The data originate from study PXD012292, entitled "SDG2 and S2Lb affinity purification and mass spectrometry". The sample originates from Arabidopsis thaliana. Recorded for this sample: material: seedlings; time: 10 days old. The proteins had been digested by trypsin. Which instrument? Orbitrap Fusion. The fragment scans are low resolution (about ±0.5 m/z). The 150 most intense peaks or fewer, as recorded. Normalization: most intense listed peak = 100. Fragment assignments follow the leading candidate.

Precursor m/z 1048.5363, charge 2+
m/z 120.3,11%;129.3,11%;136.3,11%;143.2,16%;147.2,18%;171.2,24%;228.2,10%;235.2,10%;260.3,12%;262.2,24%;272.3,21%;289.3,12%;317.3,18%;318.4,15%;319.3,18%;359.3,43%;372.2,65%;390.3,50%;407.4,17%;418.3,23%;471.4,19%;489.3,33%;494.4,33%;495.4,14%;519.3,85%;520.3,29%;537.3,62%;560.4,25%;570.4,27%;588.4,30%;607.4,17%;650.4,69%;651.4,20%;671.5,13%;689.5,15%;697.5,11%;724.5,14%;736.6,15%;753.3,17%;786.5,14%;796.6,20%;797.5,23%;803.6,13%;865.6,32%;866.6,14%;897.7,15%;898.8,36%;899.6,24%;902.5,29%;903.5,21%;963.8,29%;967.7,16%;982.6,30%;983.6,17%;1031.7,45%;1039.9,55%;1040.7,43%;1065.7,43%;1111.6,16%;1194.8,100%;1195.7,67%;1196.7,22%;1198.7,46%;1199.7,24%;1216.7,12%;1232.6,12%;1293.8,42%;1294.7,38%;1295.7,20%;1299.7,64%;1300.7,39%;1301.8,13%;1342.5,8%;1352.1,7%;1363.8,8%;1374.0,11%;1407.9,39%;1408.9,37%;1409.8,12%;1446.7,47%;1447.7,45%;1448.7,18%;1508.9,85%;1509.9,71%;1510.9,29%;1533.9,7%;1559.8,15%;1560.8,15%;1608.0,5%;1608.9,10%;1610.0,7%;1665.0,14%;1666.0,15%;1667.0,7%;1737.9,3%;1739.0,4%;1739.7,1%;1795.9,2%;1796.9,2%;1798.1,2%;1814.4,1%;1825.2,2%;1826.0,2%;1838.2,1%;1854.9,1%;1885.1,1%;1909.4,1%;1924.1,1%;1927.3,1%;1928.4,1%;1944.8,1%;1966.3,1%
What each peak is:
120.3: immonium F
143.2: a2
147.2: y1
171.2: b2
260.3: y2
272.3: b3
407.4: y3
471.4: b5-H2O
489.3: b5
494.4: y4
495.4: y4 13C
560.4: a6
570.4: b6-H2O
588.4: b6
607.4: y5
671.5: b7-H2O
689.5: b7
736.6: y6
786.5: b8-NH3
803.6: b8
865.6: y7
866.6: y7 13C
902.5: b9
903.5: b9 13C
963.8: y17^2
1031.7: b10
1039.9: precursor-H2O^2
1065.7: y9
1194.8: y10
1195.7: y10 13C
1293.8: y11
1294.7: y11 13C
1407.9: y12
1408.9: y12 13C
1508.9: y13
1509.9: y13 13C
1608.0: y14
1665.0: y15
1666.0: y15 13C
1825.2: y16
Candidates:
  AVTC(cam)GVTNVESIEELSFIK [99%]
Modified residues: carbamidomethylation on C4
Formula: C91H150N22O32S
Calculated monoisotopic mass: 2095.0507 Da
Error: +3.5 ppm
Precursor neutral mass: 2095.058 Da